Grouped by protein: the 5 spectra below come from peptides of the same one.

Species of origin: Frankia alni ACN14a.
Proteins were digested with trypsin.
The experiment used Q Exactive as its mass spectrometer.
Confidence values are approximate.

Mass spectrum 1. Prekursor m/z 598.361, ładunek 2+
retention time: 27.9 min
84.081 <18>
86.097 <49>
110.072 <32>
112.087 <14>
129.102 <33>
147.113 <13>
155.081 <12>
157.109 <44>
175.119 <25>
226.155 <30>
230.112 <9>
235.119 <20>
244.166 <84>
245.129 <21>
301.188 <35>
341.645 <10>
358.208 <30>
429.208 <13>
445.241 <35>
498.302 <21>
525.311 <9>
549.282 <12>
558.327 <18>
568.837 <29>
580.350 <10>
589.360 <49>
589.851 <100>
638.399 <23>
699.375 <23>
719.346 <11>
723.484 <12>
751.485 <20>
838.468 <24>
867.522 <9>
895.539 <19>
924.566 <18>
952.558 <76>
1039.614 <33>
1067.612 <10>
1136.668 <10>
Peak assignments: 147.113 [y1] | 244.166 [y2] | 301.188 [y3] | 358.208 [y4] | 445.241 [y5] | 558.327 [y6] | 1039.614 [y11] | 525.311 [b5] | 638.399 [b6] | 751.485 [b7] | 895.539 [b9] | 952.558 [b10] | 129.102 [y1-H2O] | 226.155 [y2-H2O] | 723.484 [a7] | 924.566 [a10] | 589.360 [parent-H2O²⁺] | 589.851 [parent-NH3²⁺] | 155.081 [internal-GP] | 84.081 [imm K-NH3] | 86.097 [imm L/I] | 112.087 [imm R-NH3]
Match: RPSALILSGGPK
Chance of being right: 0.99
Also possible: none in contention

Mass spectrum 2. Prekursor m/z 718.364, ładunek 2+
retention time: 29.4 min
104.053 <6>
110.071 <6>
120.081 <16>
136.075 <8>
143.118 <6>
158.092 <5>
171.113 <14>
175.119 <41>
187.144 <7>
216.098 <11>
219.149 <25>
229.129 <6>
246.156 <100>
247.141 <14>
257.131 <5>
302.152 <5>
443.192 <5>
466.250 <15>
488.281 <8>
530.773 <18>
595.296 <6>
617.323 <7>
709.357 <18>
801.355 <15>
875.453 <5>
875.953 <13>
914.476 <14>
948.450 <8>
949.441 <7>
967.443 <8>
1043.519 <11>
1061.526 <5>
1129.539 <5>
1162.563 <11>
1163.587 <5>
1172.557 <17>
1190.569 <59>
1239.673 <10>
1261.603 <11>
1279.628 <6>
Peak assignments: 175.119 [y1] | 246.156 [y2] | 488.281 [y4] | 617.323 [y5] | 466.250 [y8²⁺] | 530.773 [y9²⁺] | 595.296 [y10²⁺] | 247.141 [b2] | 948.450 [b8] | 1061.526 [b9] | 1190.569 [b10] | 1261.603 [b11] | 158.092 [y1-NH3] | 229.129 [y2-NH3] | 914.476 [y8-NH3] | 1043.519 [b9-H2O] | 1172.557 [b10-H2O] | 219.149 [a2] | 709.357 [parent-H2O²⁺] | 120.081 [imm F]
Match: VFEESARELEAR
Chance of being right: 0.99
Also possible: none in contention

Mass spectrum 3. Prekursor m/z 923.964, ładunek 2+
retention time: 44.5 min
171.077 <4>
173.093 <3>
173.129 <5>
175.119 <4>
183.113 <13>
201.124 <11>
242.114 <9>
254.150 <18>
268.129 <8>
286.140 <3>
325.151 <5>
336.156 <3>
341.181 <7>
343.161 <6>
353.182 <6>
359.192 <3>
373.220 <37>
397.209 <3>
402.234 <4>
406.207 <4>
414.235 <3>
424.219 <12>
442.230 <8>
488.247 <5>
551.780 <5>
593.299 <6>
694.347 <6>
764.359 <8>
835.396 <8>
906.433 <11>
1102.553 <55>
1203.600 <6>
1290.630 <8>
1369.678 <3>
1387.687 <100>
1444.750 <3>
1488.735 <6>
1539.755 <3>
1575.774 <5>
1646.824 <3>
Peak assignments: 175.119 [y1] | 373.220 [y3] | 488.247 [y4] | 764.359 [y6] | 835.396 [y7] | 906.433 [y8] | 1102.553 [y10] | 551.780 [y10²⁺] | 1203.600 [y11] | 1290.630 [y12] | 1387.687 [y13] | 694.347 [y13²⁺] | 1488.735 [y14] | 1575.774 [y15] | 201.124 [b2] | 359.192 [b4] | 593.299 [y11-H2O²⁺] | 1369.678 [y13-H2O] | 183.113 [b2-H2O] | 254.150 [b3-H2O] | 341.181 [b4-H2O] | 442.230 [b5-H2O] | 173.129 [a2] | 173.093 [internal-TA] | 268.129 [internal-STP-H2O] | 286.140 [internal-STP]
Match: VTASTPSTPVAAFEDPTR
Chance of being right: 0.99
Also possible: none in contention

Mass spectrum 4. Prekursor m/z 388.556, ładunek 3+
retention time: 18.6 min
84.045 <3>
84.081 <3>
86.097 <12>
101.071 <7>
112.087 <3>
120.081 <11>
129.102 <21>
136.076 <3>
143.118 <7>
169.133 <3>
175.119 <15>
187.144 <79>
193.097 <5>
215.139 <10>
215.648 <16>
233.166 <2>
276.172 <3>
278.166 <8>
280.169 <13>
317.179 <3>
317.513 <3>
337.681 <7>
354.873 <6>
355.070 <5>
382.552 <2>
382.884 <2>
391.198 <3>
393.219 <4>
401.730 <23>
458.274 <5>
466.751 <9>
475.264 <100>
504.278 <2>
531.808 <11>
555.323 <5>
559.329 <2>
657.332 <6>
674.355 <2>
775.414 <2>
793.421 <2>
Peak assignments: 175.119 [y1] | 215.648 [y3²⁺] | 559.329 [y4] | 280.169 [y4²⁺] | 674.355 [y5] | 337.681 [y5²⁺] | 401.730 [y6²⁺] | 475.264 [y7²⁺] | 317.179 [y7³⁺] | 531.808 [y8²⁺] | 354.873 [y8³⁺] | 215.139 [b2] | 657.332 [y5-NH3] | 393.219 [y6-NH3²⁺] | 466.751 [y7-NH3²⁺] | 187.144 [a2] | 382.552 [parent-H2O³⁺] | 382.884 [parent-NH3³⁺] | 276.172 [internal-FK] | 391.198 [internal-FKD] | 504.278 [internal-LFKD] | 84.045 [imm E-H2O] | 84.081 [imm K-NH3] | 86.097 [imm L/I] | 112.087 [imm R-NH3] | 120.081 [imm F] | 317.513 [y7³⁺ isotope]
Match: TLFKDEVRR
Chance of being right: 0.99
Also possible: none in contention

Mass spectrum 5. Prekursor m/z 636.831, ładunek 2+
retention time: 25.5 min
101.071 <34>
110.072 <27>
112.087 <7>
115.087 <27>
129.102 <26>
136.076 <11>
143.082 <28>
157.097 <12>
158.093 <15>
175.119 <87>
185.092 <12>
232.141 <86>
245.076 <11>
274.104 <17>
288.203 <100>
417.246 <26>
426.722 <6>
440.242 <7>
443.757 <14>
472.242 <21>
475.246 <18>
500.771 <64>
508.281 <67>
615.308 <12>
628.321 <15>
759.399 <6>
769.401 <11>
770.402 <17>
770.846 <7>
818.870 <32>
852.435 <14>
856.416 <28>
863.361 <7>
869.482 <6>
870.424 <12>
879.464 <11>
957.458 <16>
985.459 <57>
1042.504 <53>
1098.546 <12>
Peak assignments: 175.119 [y1] | 288.203 [y2] | 417.246 [y3] | 443.757 [y7²⁺] | 508.281 [y8²⁺] | 143.082 [b2] | 856.416 [b8] | 985.459 [b9] | 1098.546 [b10] | 158.093 [y1-NH3] | 869.482 [y7-NH3] | 115.087 [a2] | 957.458 [a9] | 628.321 [parent-NH3²⁺] | 245.076 [internal-DE] | 112.087 [imm R-NH3]
Match: AADEVVRDEIR
Chance of being right: 0.99
Also possible: none in contention

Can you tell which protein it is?
GMP synthase [glutamine-hydrolyzing] (guaA, Q0RRK6).

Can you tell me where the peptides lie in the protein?
RPSALILSGGPK (89-100), VTASTPSTPVAAFEDPTR (187-204), VFEESARELEAR (349-360), TLFKDEVRR (414-422), AADEVVRDEIR (462-472).

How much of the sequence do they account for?
Covered: 62 of 562 residues = 11%.